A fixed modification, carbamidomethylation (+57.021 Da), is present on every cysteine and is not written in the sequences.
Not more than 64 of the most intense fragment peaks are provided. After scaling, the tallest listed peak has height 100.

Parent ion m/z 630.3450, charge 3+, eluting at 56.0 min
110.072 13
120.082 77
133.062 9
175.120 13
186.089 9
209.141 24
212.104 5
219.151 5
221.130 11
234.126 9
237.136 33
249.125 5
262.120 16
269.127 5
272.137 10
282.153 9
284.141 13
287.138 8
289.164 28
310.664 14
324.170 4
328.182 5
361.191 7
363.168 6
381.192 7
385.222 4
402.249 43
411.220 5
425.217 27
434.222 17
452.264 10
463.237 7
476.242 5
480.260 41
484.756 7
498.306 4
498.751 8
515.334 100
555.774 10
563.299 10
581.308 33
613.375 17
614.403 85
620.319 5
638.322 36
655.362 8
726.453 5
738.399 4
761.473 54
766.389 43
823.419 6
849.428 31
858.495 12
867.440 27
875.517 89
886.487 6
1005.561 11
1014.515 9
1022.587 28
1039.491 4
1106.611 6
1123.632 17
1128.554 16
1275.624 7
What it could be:
1. HVSGVTGQTFNFVLINR, probability 0.99
Molecular formula: C85H133N25O24 | Theoretical neutral mass: 1887.9955 Da | Mass error: +9.3 ppm | Protein: DNA oxidative demethylase ALKBH2 (ALKBH2, Q6NS38) | Taxon: Homo sapiens | Precursor neutral mass: 1888.013 Da | Stretches of unproven order: H1-V2, G7-Q8
Identified fragments:
515.33  y4
875.52  y7
614.40  y5
120.08  immonium F
761.47  y6
766.39  b8
402.25  y3
480.26  b5
581.31  b6
237.14  b2
849.43  b9-H2O
289.16  y2
1022.59  y8
425.22  b9-H2O^2
867.44  b9
209.14  a2
1123.63  y9
434.22  b9^2
262.12  int FN
1128.55  b11
310.66  b7-H2O^2
110.07  immonium H
175.12  y1
858.50  y7-NH3
1005.56  y8-NH3
221.13  int TF-CO
555.77  b11-H2O^2
563.30  b6-H2O
272.14  y2-NH3
452.26  a5
282.15  b6-H2O^2
186.09  int GQ
1014.52  b10
234.13  int FN-CO
498.75  b10-H2O^2
287.14  int TGQ
1275.62  b12
361.19  int NFV
381.19  b4
363.17  int TFN
1106.61  y9-NH3
249.13  int TF
269.13  int TGQ-H2O
620.32  b7-H2O
738.40  a8
324.17  b3
385.22  y3-NH3
498.31  y4-NH3

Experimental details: In terms of species, the sample is from Homo sapiens. Fragmented by HCD.